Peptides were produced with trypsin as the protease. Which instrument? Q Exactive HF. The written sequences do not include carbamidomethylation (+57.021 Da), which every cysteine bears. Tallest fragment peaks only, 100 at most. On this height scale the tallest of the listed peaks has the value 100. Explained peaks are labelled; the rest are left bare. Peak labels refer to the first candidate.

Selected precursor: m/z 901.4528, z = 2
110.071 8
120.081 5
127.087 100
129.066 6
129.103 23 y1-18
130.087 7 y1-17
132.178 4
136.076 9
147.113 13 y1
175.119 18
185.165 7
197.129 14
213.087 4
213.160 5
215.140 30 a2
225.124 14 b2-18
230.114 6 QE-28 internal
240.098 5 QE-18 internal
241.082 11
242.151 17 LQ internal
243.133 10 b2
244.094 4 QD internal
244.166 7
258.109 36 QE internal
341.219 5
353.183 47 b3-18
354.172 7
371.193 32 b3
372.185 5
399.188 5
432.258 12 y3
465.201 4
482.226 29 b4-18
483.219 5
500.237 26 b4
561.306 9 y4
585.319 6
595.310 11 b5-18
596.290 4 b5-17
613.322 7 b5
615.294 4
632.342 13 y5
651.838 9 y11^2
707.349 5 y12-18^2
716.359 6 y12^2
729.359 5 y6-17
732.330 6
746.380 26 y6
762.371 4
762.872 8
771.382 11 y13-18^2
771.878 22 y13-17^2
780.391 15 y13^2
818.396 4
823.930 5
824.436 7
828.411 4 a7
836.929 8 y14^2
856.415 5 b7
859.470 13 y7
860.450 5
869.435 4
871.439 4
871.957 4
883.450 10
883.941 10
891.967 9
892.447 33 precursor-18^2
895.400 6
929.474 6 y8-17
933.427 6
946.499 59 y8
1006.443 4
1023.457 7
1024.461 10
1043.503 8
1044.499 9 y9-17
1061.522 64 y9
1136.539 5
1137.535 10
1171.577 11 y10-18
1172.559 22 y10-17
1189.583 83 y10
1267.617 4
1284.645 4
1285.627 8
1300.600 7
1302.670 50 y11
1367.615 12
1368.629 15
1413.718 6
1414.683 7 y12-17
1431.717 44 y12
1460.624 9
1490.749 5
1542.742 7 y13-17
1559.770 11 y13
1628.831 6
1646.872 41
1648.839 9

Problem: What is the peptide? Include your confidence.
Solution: ELQELQDSLNAEREK
Chance of being right: 99%

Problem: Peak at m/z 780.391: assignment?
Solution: The ion at m/z 780.391 is y13^2, corresponding to the last 13 residues (QELQDSLNAEREK), charge 2+.

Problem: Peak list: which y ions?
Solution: y1, y3, y4, y5, y6, y7, y8, y9, y10, y11, y12, y13 and y14.